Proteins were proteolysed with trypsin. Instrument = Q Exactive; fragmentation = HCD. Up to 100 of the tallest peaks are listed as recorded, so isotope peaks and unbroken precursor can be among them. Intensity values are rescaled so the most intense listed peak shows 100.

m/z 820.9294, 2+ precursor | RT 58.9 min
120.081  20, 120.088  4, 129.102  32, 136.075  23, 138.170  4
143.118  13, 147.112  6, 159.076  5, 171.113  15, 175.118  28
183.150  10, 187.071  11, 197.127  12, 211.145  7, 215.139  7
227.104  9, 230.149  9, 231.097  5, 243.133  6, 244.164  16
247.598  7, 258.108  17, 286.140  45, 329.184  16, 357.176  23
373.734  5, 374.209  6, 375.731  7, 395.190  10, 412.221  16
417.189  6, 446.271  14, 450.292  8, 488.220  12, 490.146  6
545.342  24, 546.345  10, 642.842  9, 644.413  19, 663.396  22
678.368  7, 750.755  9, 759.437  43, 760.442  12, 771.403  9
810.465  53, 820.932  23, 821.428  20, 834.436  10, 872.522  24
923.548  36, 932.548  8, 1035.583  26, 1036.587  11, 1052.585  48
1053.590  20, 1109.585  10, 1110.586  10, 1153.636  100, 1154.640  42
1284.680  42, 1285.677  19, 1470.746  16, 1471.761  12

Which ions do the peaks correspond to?
175.12 (y1), 663.40 (y5), 810.47 (y6), 923.55 (y7), 1052.59 (y8), 1153.64 (y9), 1284.68 (y10), 642.84 (y10++), 678.37 (y11++), 1470.75 (y12), 771.40 (y13++), 171.11 (b2), 286.14 (b3), 357.18 (b4), 488.22 (b5), 143.12 (a2), 329.18 (a4), 820.93 (precursor++), 159.08 (int. AD-CO), 187.07 (int. AD), 215.14 (int. EI-CO), 231.10 (int. TE), 243.13 (int. EI), 258.11 (int. ADA), 120.08 (imm. F), 821.43 (precursor++ 13C), 1053.59 (y8 13C), 1154.64 (y9 13C), 1285.68 (y10 13C), 1471.76 (y12 13C)

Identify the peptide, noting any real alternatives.
VADAMTEIFNVFKR 0.99

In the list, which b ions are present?
b2, b3, b4 and b5.